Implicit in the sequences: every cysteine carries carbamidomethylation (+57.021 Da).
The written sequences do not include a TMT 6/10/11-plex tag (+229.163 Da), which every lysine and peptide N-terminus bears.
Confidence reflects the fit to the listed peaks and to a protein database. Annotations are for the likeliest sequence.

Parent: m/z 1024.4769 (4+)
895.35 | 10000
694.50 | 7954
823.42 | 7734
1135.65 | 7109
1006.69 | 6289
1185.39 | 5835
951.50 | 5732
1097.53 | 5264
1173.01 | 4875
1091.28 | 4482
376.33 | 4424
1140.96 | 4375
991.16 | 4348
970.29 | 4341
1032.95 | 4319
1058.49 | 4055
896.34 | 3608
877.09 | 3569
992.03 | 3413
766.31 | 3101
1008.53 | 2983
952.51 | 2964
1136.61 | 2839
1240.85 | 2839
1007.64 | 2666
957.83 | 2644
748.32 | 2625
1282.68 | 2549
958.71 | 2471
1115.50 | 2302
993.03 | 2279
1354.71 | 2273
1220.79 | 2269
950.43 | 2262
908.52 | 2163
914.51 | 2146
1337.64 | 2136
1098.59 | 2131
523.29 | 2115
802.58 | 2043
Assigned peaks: {"376.33": "y1", "523.29": "y2", "908.52": "y12(2+)", "957.83": "y13(2+)", "1058.49": "y15(2+)", "1115.50": "y16(2+)", "1173.01": "y17(2+)", "877.09": "y19(3+)", "1185.39": "y27(3+)", "1337.64": "b10", "802.58": "b12(2+)", "991.16": "b15(2+)", "1091.28": "b17(2+)", "1140.96": "b18(2+)", "1220.79": "b19(2+)", "1240.85": "b29(3+)"}
Match: SPQPPVEEEDEHFDDTVVCLDTYN[Deamidated]CDLHFK [0.45] or SPQPPVEEEDEHFDDTVVCLDTYNCDLHFK with an M+1 precursor [0.30]
Deamidation and a 13C precursor both add about 1 Da.
Observed mass: 4093.878 Da

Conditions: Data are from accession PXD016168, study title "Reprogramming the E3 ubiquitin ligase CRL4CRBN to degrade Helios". Sample species: Homo sapiens. Recorded for this sample: run type: fraction series; strain: Jurkat; material: cells; health: T-cell acute lymphoblastic leukemia cell line; time: 4 hours; tmt channels: vehicle (DMSO) x3, ALV1 1 µM, ALV2 1 µM; fraction: 24. Proteolytic enzyme: trypsin. Data were collected with CID fragmentation on Orbitrap Fusion Lumos. Low-resolution MS/MS; allow 0.5 m/z on fragment masses.